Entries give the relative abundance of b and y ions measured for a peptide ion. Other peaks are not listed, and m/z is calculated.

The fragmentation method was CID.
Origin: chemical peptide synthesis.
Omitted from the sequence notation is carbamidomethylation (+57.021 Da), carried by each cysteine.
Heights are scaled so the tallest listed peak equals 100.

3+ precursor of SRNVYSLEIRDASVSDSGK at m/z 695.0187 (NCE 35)
291.166, 15 <y3>; 406.193, 1 <y4>; 475.241, 1 <b8²⁺>; 493.225, 3 <y5>; 567.791, 30 <y11²⁺>;
592.294, 2 <y6>; 609.833, 4 <b10²⁺>; 620.315, 2 <b5>; 632.312, 2 <y12²⁺>; 667.347, 18 <b11²⁺>;
679.326, 3 <y7>; 688.854, 4 <y13²⁺>; 702.865, 1 <b12²⁺>; 732.370, 2 <y14²⁺>; 746.381, 5 <b13²⁺>;
750.363, 4 <y8>; 795.915, 5 <b14²⁺>; 813.902, 5 <y15²⁺>; 820.431, 2 <b7>; 839.431, 6 <b15²⁺>;
863.436, 2 <y16²⁺>; 865.390, 3 <y9>; 896.945, 100 <b16²⁺>; 920.458, 7 <y17²⁺>; 940.461, 10 <b17²⁺>;
949.474, 26 <b8>; 968.972, 22 <b18²⁺>

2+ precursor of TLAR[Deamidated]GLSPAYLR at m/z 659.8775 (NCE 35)
215.139, 8 <b2>; 286.176, 11 <b3>; 288.203, 9 <y2>; 353.698, 1 <y6²⁺>; 399.229, 2 <b8²⁺>;
410.240, 1 <y7²⁺>; 438.751, 5 <y8²⁺>; 443.261, 14 <b4>; 451.266, 6 <y3>; 500.283, 3 <b5>;
517.293, 21 <y9²⁺>; 522.303, 2 <y4>; 552.812, 58 <y10²⁺>; 609.354, 2 <y11²⁺>; 613.367, 12 <b6>;
619.356, 69 <y5>; 700.399, 10 <b7>; 706.388, 92 <y6>; 819.472, 17 <y7>; 868.489, 2 <b9>;
876.494, 100 <y8>; 1031.552, 7 <b10>; 1033.579, 8 <y9>; 1104.616, 8 <y10>; 1144.636, 4 <b11>

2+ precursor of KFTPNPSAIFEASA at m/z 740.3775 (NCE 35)
248.124, 6 <y3>; 276.171, 2 <b2>; 377.218, 18 <b3>; 474.271, 6 <b4>; 524.235, 33 <y5>;
552.298, 2 <b10²⁺>; 588.314, 27 <b5>; 616.819, 11 <b11²⁺>; 637.319, 26 <y6>; 652.338, 30 <b12²⁺>;
685.367, 7 <b6>; 695.854, 100 <b13²⁺>; 708.356, 26 <y7>; 772.399, 4 <b7>; 795.388, 1 <y8>;
843.436, 33 <b8>; 892.441, 23 <y9>; 956.520, 61 <b9>; 1006.484, 3 <y10>; 1103.588, 35 <b10>;
1204.584, 7 <y12>; 1232.631, 17 <b11>; 1303.668, 14 <b12>; 1351.653, 2 <y13>

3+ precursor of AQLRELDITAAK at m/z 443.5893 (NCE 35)
200.103, 9 <b2>; 252.163, 2 <y5²⁺>; 289.187, 2 <y3>; 309.676, 1 <y6²⁺>; 313.187, 1 <b3>;
356.211, 7 <b6²⁺>; 366.219, 1 <y7²⁺>; 390.235, 12 <y4>; 413.725, 9 <b7²⁺>; 470.267, 4 <b8²⁺>;
503.319, 7 <y5>; 508.790, 7 <y9²⁺>; 520.790, 2 <b9²⁺>; 556.309, 5 <b10²⁺>; 565.332, 100 <y10²⁺>;
598.331, 1 <b5>; 618.346, 10 <y6>; 629.362, 4 <y11²⁺>; 711.415, 1 <b6>; 826.442, 3 <b7>

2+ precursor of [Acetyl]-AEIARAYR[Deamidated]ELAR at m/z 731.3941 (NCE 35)
243.098, 7 <b2>; 246.156, 3 <y2>; 327.682, 6 <b6²⁺>; 356.182, 19 <b3>; 359.240, 84 <y3>;
409.214, 5 <b7²⁺>; 427.219, 12 <b4>; 488.283, 99 <y4>; 518.288, 2 <y8²⁺>; 552.278, 10 <b9²⁺>;
553.807, 5 <y9²⁺>; 583.320, 29 <b5>; 608.820, 7 <b10²⁺>; 610.349, 100 <y10²⁺>; 645.368, 12 <y5>;
654.357, 18 <b6>; 674.870, 7 <y11²⁺>; 808.431, 18 <y6>; 817.420, 27 <b7>; 879.468, 30 <y7>;
974.505, 13 <b8>; 1035.569, 2 <y8>; 1103.548, 82 <b9>; 1106.607, 2 <y9>; 1216.632, 14 <b10>;
1219.691, 1 <y10>; 1287.669, 34 <b11>

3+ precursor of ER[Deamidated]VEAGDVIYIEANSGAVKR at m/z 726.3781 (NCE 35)
287.135, 1 <b2>; 386.203, 2 <b3>; 604.325, 3 <y11²⁺>; 660.867, 5 <y12²⁺>; 710.401, 5 <y13²⁺>;
767.915, 6 <y14²⁺>; 796.426, 72 <y15²⁺>; 831.944, 58 <y16²⁺>; 896.465, 100 <y17²⁺>; 946.000, 71 <y18²⁺>

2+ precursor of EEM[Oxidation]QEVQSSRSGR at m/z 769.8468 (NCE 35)
232.140, 2 <y2>; 259.092, 2 <b2>; 319.172, 8 <y3>; 389.202, 5 <y7²⁺>; 406.128, 4 <b3>;
438.736, 23 <y8²⁺>; 475.274, 3 <y4>; 503.257, 3 <y9²⁺>; 534.186, 1 <b4>; 562.306, 4 <y5>;
567.286, 13 <y10²⁺>; 610.764, 2 <b10²⁺>; 640.804, 100 <y11²⁺>; 649.338, 8 <y6>; 654.280, 1 <b11²⁺>;
663.229, 9 <b5>; 705.326, 78 <y12²⁺>; 762.297, 17 <b6>; 777.396, 4 <y7>; 876.465, 20 <y8>;
890.356, 1 <b7>; 1005.507, 4 <y9>; 1220.521, 8 <b10>; 1307.553, 2 <b11>; 1364.575, 4 <b12>

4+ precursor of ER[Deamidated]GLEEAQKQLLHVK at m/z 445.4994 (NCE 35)
287.135, 1 <b2>; 355.557, 7 <y9³⁺>; 369.237, 1 <y6²⁺>; 383.240, 3 <y3>; 393.685, 9 <b7²⁺>;
398.572, 11 <y10³⁺>; 428.558, 5 <b11³⁺>; 433.285, 2 <y7²⁺>; 479.280, 9 <y12³⁺>; 496.324, 3 <y4>;
497.314, 3 <y8²⁺>; 498.288, 100 <y13³⁺>; 532.832, 5 <y9²⁺>; 544.962, 2 <b14³⁺>; 586.283, 3 <b5>;
597.354, 6 <y10²⁺>; 609.408, 2 <y5>; 642.333, 1 <b11²⁺>; 661.875, 15 <y11²⁺>

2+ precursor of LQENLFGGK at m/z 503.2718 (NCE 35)
204.134, 1 <y2>; 242.150, 26 <b2>; 261.156, 8 <y3>; 371.193, 5 <b3>; 408.224, 10 <y4>;
446.730, 15 <y8²⁺>; 485.235, 12 <b4>; 521.308, 3 <y5>; 598.320, 4 <b5>; 635.351, 13 <y6>;
745.388, 3 <b6>; 764.394, 100 <y7>; 892.452, 4 <y8>